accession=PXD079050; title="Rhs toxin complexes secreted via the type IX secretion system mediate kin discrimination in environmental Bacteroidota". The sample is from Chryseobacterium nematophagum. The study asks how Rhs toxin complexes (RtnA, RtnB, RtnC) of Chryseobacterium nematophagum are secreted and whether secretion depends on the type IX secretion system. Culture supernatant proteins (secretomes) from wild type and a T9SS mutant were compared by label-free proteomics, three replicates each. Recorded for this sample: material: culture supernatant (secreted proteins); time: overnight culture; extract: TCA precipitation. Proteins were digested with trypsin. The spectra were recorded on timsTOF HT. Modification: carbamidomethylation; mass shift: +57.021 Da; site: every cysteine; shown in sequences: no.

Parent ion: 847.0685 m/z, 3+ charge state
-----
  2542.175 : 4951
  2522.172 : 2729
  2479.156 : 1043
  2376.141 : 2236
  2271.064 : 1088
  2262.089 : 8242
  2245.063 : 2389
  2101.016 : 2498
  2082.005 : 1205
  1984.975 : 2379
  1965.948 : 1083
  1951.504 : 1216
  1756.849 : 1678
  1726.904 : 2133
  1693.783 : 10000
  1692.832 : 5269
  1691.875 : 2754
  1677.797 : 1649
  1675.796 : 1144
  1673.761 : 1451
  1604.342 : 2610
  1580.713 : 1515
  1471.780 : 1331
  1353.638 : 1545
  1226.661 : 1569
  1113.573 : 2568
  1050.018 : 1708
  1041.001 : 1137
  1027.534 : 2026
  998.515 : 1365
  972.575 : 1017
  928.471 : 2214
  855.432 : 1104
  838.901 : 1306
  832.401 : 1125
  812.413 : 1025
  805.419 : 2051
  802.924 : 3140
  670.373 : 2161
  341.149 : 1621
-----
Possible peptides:
1. YNYNEEQQMLLNETYKGFVR (prob. 90%)
PTMs: none
Elemental formula: C113H167N29O36S
Theoretical neutral mass: 2538.1849 Da
Error: -0.5 ppm
Intensity explained: 34%
Observed mass: 2538.184 Da
Fragment assignments:
ion	m/z
y9	1113.573
y10	1226.661
y11(2+)	670.373
y14	1726.904
y15(2+)	928.471
y16	1984.975
y17(2+)	1050.018
y18	2262.089
y19	2376.141
y14-NH3(2+)	855.432
y17-NH3	2082.005
y17-H2O(2+)	1041.001
y18-NH3	2245.063